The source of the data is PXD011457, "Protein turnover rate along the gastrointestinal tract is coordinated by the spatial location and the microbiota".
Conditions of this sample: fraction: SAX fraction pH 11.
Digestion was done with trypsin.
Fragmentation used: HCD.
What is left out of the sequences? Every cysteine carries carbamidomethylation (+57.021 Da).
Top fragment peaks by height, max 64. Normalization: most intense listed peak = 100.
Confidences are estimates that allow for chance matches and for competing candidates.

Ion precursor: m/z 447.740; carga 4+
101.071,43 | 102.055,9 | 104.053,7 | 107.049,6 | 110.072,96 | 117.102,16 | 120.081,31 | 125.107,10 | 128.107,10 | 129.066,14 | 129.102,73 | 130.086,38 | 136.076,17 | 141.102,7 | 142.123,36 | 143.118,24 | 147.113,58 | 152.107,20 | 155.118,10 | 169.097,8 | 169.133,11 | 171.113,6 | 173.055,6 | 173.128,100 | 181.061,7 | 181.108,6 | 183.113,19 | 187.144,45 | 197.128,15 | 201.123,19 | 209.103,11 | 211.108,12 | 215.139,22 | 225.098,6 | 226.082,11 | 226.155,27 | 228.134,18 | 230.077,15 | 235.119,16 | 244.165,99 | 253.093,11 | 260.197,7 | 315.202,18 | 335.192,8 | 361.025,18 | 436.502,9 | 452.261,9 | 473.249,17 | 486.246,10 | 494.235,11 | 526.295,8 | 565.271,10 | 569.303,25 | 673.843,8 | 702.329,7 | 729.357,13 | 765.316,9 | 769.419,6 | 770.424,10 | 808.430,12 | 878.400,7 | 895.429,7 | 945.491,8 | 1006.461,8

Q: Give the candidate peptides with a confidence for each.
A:
1. LTVQNSSLHDIQHAPK, 99%

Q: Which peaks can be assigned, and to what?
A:
147.113 → y1
244.165 → y2
315.202 → y3
452.261 → y4
808.430 → y7
945.491 → y8
473.249 → y8^2
673.843 → y12^2
215.139 → b2
129.102 → y1-H2O
130.086 → y1-NH3
226.155 → y2-H2O
729.357 → y13-NH3^2
197.128 → b2-H2O
187.144 → a2
494.235 → int. HDIQ
101.071 → Q immonium
110.072 → H immonium
Apparently also in the isolation window: GAVDGGLSIPHSTK (3+, m/z 446.90): b2 129.066, b3 228.134, y3 335.192, y5 569.303, y7 769.419